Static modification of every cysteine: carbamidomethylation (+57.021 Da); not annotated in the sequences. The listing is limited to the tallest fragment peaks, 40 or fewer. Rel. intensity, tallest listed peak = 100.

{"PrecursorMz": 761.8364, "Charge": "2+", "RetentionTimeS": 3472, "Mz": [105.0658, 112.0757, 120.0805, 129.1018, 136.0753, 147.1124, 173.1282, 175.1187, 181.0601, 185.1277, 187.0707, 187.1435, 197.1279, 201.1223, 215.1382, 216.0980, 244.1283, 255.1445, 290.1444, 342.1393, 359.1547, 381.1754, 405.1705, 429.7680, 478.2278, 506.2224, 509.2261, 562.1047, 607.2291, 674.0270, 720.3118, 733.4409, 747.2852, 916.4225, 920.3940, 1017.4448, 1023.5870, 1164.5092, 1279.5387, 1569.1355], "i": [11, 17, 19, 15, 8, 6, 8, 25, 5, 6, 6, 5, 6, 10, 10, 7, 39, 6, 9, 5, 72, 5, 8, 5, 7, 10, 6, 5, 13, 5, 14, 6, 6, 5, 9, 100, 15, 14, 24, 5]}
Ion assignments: 1017.4448 is y9, 359.1547 is b3, 244.1283 is b2, 175.1187 is y1, 1279.5387 is y11, 120.0805 is imm F, 1164.5092 is y10, 720.3118 is y6, 607.2291 is y5, 506.2224 is b4, 201.1223 is int IS, 290.1444 is y2, 920.3940 is y8, 173.1282 is int IS-CO, 405.1705 is y3, 478.2278 is a4, 509.2261 is y9++
Potential peptides:
- SK(fo)DFPAEISDDDR, 0.75
- (fo)-SKDFPAEISDDDR, 0.05
- S(fo)KDFPAEISDDDR, 0.05

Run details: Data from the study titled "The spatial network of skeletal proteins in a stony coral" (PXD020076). The specimen is from Stylophora pistillata. Recorded for this sample: material: skeleton (cleaned skeletal powder); treatment: BS3 cross-linking; extract: EDTA-insoluble skeletal organic matrix. Digestion: trypsin. Spectra from Q Exactive HF.